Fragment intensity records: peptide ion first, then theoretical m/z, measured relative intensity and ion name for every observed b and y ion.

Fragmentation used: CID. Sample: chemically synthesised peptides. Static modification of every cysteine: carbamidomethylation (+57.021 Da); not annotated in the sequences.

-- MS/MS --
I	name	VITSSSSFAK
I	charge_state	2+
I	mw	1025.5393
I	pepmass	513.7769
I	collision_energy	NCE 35
No.;m/z;I(rel);annotation
1;814.394;999;y8
2;213.160;199;b2
3;809.404;128;b8
4;713.346;109;y7
5;626.314;56;y6
6;539.282;54;y5
7;314.207;50;b3
8;880.441;44;b9
9;407.701;39;y8++
10;452.250;33;y4
11;365.218;28;y3
12;464.243;19;y9++
13;488.271;19;b5
14;401.239;18;b4
15;927.478;14;y9
16;218.150;14;y2
17;662.336;13;b7
18;357.177;10;y7++
19;147.113;8;y1
20;575.304;8;b6
21;270.145;6;y5++

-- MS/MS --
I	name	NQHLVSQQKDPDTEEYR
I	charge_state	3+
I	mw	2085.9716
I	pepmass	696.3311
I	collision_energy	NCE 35
No.;m/z;I(rel);annotation
1;679.352;999;b6
2;922.942;984;y15++
3;909.395;929;y7
4;589.799;818;b10++
5;854.413;509;y14++
6;748.337;356;y12++
7;1024.422;347;y8
8;638.326;346;b11++
9;468.238;343;b8++
10;797.871;316;y13++
11;875.406;309;b15++
12;404.209;260;b7++
13;455.201;238;y7++
14;493.252;219;b4
15;338.182;219;y2
16;592.320;215;b5
17;986.972;191;y16++
18;512.715;168;y8++
19;576.762;161;y9++
20;380.168;143;b3
21;596.267;138;y4
22;935.469;127;b8
23;812.342;125;y6
24;956.937;120;b16++
25;532.286;106;b9++
26;340.180;106;b6++
27;467.225;104;y3
28;1063.564;104;b9
29;243.109;103;b2
30;807.411;102;b7
31;810.884;71;b14++
32;1178.591;60;b10
33;349.161;54;y5++
34;296.664;45;b5++
35;234.116;44;y3++
36;1152.517;27;y9
37;1390.671;18;b12
38;697.315;16;y5
39;247.130;5;b4++

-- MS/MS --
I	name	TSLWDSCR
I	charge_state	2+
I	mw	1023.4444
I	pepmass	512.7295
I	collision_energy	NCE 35
No.;m/z;I(rel);annotation
1;723.288;999;y5
2;537.209;550;y4
3;418.690;501;y6++
4;836.372;483;y6
5;488.250;232;b4
6;422.182;200;y3
7;603.277;132;b5
8;189.087;111;b2
9;302.171;102;b3
10;462.206;45;y7++
11;335.150;37;y2
12;850.340;14;b7
13;362.148;13;y5++
14;923.404;12;y7
15;175.119;9;y1
16;690.309;8;b6

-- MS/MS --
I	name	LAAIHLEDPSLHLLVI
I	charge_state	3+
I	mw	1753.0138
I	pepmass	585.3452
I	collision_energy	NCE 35
No.;m/z;I(rel);annotation
1;811.967;999;b15++
2;762.433;334;b14++
3;785.454;184;y14++
4;820.972;46;y15++
5;446.287;41;y8++
6;705.891;35;b13++
7;231.170;32;y2
8;863.462;27;b8
9;748.435;22;b7
10;568.322;22;y10++
11;891.566;16;y8
12;432.235;15;b8++
13;749.935;12;y13++
14;185.128;12;b2
15;649.349;10;b12++
16;693.393;8;y12++
17;503.800;7;y9++
18;374.721;6;b7++
19;506.309;6;b5
20;480.761;5;b9++
21;524.277;4;b10++
22;457.338;4;y4
23;794.513;3;y7
24;1006.593;3;y9
25;619.393;3;b6
26;256.166;3;b3
27;707.481;2;y6
28;624.864;2;y11++
29;344.254;2;y3
30;369.250;1;b4
31;310.200;1;b6++
32;594.397;1;y5
33;1160.631;1;b11
34;354.244;1;y6++
35;1248.720;1;y11
36;1135.636;1;y10
37;960.515;1;b9
38;253.658;1;b5++
39;1047.547;1;b10

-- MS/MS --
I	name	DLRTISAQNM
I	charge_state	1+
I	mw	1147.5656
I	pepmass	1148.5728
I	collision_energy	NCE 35
No.;m/z;I(rel);annotation
1;1033.546;999;y9
2;999.522;95;b9
3;885.479;32;b8
4;920.462;28;y8
5;757.420;9;b7
6;599.351;8;b5
7;686.383;7;b6
8;385.219;6;b3
9;550.229;5;y5
10;486.267;5;b4
11;764.361;4;y7
12;663.313;3;y6
13;392.160;1;y3
14;463.197;1;y4

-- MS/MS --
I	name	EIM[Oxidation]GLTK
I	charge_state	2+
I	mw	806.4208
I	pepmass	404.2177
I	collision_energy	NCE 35
No.;m/z;I(rel);annotation
1;248.160;999;y2
2;418.266;676;y4
3;565.301;167;y5
4;283.154;153;y5++
5;147.113;64;y1
6;361.245;32;y3
7;243.134;29;b2
8;390.169;26;b3
9;560.275;17;b5
10;661.323;13;b6
11;447.191;3;b4
12;678.385;2;y6

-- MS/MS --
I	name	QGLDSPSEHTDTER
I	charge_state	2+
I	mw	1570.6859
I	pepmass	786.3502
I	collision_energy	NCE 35
No.;m/z;I(rel);annotation
1;579.755;999;y10++
2;722.321;470;y13++
3;1071.470;303;y9
4;1158.502;300;y10
5;758.343;195;y6
6;405.209;174;y3
7;536.239;154;y9++
8;621.284;112;y5
9;414.198;70;b4
10;520.236;64;y4
11;693.810;59;y12++
12;1273.529;46;y11
13;887.385;41;y7
14;1167.491;35;b11
15;974.417;35;y8
16;951.417;31;b9
17;501.230;26;b5
18;637.268;21;y11++
19;487.712;20;y8++
20;299.171;18;b3
21;814.358;14;b8
22;1397.582;14;b13
23;1052.464;13;b10
24;304.162;12;y2
25;685.315;11;b7
26;444.196;5;y7++
27;699.294;4;b13++
28;1386.613;3;y12
29;598.283;2;b6
30;584.249;2;b11++
31;1268.539;2;b12

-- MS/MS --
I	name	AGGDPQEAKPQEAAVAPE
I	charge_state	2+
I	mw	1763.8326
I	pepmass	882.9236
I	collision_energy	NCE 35
No.;m/z;I(rel);annotation
1;760.871;999;b16++
2;1520.734;699;b16
3;1449.697;420;b15
4;725.352;360;b15++
5;726.305;257;b8
6;732.870;229;y14++
7;854.400;109;b9
8;316.150;108;y3
9;655.268;100;b7
10;675.818;87;b14++
11;1350.628;71;b14
12;911.447;54;y9
13;809.397;53;b17++
14;1039.542;51;y10
15;1279.591;45;b13
16;1110.579;35;y11
17;1208.554;33;b12
18;640.299;22;b13++
19;1079.512;21;b11
20;526.226;20;b6
21;1239.622;14;y12
22;847.405;12;y17++
23;301.114;12;b4
24;415.219;10;y4
25;486.256;9;y5
26;557.293;8;y6
27;951.453;8;b10
28;245.113;4;y2
29;398.167;4;b5
30;1464.733;4;y14
31;1367.680;4;y13
32;604.781;4;b12++
33;620.314;4;y12++
34;818.894;4;y16++
35;520.275;3;y10++
36;790.384;3;y15++
37;540.259;3;b11++
38;684.344;3;y13++
39;814.394;3;y8
40;686.336;2;y7

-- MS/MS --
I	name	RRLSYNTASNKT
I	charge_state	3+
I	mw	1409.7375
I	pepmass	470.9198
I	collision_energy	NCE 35
No.;m/z;I(rel);annotation
1;646.347;999;b11++
2;582.299;878;b10++
3;525.278;776;b9++
4;481.762;565;b8++
5;313.210;150;b2
6;446.243;98;b7++
7;395.720;51;b6++
8;676.389;33;b5
9;449.235;28;y4
10;248.160;24;y2
11;338.698;12;b5++
12;520.273;11;y5
13;621.320;7;y6
14;257.166;7;b4++
15;549.775;6;y10++
16;513.326;4;b4
17;362.203;4;y3
18;891.480;4;b7
19;311.164;4;y6++
20;225.121;3;y4++
21;735.363;3;y7
22;368.185;3;y7++
23;627.826;2;y11++
24;985.458;2;y9
25;1098.543;1;y10
26;962.517;1;b8
27;157.108;1;b2++
28;260.640;1;y5++
29;898.427;1;y8

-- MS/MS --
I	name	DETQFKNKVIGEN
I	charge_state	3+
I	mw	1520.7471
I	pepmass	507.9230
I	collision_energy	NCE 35
No.;m/z;I(rel);annotation
1;695.354;999;b12++
2;639.346;919;y11++
3;496.246;829;b8++
4;630.833;351;b11++
5;602.322;345;b10++
6;245.077;166;b2
7;545.780;110;b9++
8;621.251;106;b5
9;432.198;102;b7++
10;432.209;102;y4
11;474.183;77;b4
12;319.125;74;y3
13;703.867;72;y12++
14;451.259;65;y8++
15;588.822;45;y10++
16;375.177;42;b6++
17;659.372;32;y6
18;531.277;32;y5
19;524.793;31;y9++
20;773.415;27;y7
21;346.124;17;b3
22;262.103;12;y2
23;749.346;10;b6
24;901.510;7;y8
25;863.389;7;b7
26;330.190;6;y6++
27;387.211;5;y7++
28;991.484;2;b8
29;1260.658;2;b11
30;1048.579;1;y9
31;1090.553;1;b9